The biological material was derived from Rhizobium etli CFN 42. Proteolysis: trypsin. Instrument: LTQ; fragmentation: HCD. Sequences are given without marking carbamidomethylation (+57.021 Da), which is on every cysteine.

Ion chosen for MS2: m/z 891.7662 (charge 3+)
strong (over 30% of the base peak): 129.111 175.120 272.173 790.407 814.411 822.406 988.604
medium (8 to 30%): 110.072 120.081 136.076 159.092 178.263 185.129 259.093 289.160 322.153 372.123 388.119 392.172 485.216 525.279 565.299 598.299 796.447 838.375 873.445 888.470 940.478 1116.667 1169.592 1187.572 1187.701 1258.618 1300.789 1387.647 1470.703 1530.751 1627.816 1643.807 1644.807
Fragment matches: y1 at 175.120; y2 at 272.173; y7 at 873.445; y15 at 1643.807; y15^2 at 822.406; b2 at 259.093; y15-CH4SO^2 at 790.407; b3-H2O at 372.123; H immonium at 110.072; F immonium at 120.081; Y immonium at 136.076; y15 iso1 at 1644.807
Interpretation: EEMAGQGITLPPAGEYGVGHIFM[+15.9949]PR [weak]; else EEM[+15.9949]AGQGITLPPAGEYGVGHIFMPR [very weak]
Same sequence; the site is what is uncertain.